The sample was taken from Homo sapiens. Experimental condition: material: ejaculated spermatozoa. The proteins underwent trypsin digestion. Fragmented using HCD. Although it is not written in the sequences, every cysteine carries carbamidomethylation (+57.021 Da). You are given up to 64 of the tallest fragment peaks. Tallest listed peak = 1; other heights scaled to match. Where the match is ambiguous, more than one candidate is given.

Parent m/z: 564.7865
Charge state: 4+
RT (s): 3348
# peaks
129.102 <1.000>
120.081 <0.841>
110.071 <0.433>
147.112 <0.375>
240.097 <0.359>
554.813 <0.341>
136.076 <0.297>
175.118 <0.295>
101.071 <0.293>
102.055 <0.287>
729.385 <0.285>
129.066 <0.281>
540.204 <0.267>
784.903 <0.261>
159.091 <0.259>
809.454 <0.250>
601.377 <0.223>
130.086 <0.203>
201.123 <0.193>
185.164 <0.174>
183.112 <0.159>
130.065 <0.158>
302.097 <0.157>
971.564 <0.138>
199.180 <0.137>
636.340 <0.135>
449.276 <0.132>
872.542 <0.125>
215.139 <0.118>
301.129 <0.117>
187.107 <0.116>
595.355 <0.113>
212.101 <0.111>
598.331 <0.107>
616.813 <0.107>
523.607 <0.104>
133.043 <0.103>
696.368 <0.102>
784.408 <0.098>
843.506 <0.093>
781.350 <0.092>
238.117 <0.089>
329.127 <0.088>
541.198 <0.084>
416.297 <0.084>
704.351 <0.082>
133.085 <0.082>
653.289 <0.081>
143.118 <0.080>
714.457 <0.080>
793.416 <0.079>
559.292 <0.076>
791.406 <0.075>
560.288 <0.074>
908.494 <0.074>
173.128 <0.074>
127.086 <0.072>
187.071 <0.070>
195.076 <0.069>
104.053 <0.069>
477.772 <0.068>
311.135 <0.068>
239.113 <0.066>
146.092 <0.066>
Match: QQADDLQWYHQELGQLKR, probability 0.99
Monoisotopic mass: 2255.1083 Da; Share of listed intensity explained: 45%; Protein's organism: Homo sapiens; Precursor neutral mass: 2255.117 Da; Order not shown by the fragments: Q1-L6, G14-Q15, L16-K17
Fragment assignments: 101.071 (a1), 102.055 (imm. E), 110.071 (imm. H), 136.076 (imm. Y), 159.091 (imm. W), 175.118 (y1), 187.071 (internal AD), 239.113 (b2-H2O), 240.097 (b2-NH3), 301.129 (internal YH), 302.097 (internal ADD), 311.135 (b3-NH3), 416.297 (y3), 477.772 (y8-NH3²⁺), 540.204 (b5-H2O), 554.813 (y9²⁺), 601.377 (y5), 636.340 (y10²⁺), 653.289 (b6-H2O), 714.457 (y6), 729.385 (y11²⁺), 781.350 (b7-H2O), 784.408 (y12-H2O²⁺), 784.903 (y12-NH3²⁺), 793.416 (y12²⁺), 843.506 (y7), 971.564 (y8)